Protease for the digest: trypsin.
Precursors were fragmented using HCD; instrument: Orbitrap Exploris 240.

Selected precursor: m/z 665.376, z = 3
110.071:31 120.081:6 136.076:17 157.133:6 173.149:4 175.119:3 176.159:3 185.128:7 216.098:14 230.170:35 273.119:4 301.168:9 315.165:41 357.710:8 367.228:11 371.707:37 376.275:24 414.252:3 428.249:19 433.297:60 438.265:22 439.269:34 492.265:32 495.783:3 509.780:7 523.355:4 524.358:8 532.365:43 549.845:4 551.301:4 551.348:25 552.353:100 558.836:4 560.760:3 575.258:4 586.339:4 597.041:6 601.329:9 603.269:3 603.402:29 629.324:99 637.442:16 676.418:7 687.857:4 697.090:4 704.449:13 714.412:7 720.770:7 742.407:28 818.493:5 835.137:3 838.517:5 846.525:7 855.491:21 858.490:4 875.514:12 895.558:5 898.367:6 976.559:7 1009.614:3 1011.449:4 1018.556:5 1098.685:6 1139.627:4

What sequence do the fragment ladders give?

A neutral mass of 1993.106 Da follows from the precursor at m/z 665.376 with charge 3+.

y ladder as read from the C-terminus, with water plus a proton (19.018) as the base:
y1 376.275: +357.257 = K(+229.16)
y2 433.297: +57.022 = G
y3 532.365: +99.068 = V
y4 603.402: +71.037 = A
y5 704.449: +101.047 = T
y6 818.493: +114.044 = N
y7 875.514: +57.021 = G
y8 976.559: +101.045 = T
y9 1139.627: +163.068 = Y
Remaining mass between the last y ion and MH+: 854.49 = a gap (residues unknown)

b series from the N-terminal end, starting value H+ (1.007):
b2 492.265: +491.258 = perhaps D + F, or M + M, after taking off the terminal +229.16 (order unknown)
b3 629.324: +137.059 = H
b4 742.407: +113.083 = L/I
b5 855.491: +113.084 = L/I
b6 1018.556: +163.065 = Y

That gives {491.258}HLLYTGNTAVGK(+229.16); these steps do not settle the rest. Mass does not tell L from I, so L stands for either.

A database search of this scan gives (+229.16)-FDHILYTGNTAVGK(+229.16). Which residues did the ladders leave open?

491.258 Da is (+229.16)-FD, whose residues add up to 491.258.
Whole peptide: calculated 1993.104 Da, measured 1993.106.

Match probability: 99%
Fragment annotation:
| m/z | ion |
|---|---|
| 376.275 | y1 |
| 433.297 | y2 |
| 532.365 | y3 |
| 603.402 | y4 |
| 704.449 | y5 |
| 818.493 | y6 |
| 875.514 | y7 |
| 438.265 | y7^2+ |
| 976.559 | y8 |
| 1139.627 | y9 |
| 492.265 | b2 |
| 629.324 | b3 |
| 315.165 | b3^2+ |
| 742.407 | b4 |
| 371.707 | b4^2+ |
| 855.491 | b5 |
| 428.249 | b5^2+ |
| 1018.556 | b6 |
| 509.780 | b6^2+ |
| 858.490 | y7-NH3 |
| 551.301 | b7-H2O^2+ |
| 601.329 | a3 |
| 714.412 | a4 |
| 216.098 | NT internal |
| 273.119 | TGN internal |
| 110.071 | imm(H) |
| 120.081 | imm(F) |
| 136.076 | imm(Y) |
| 230.170 | intact tag |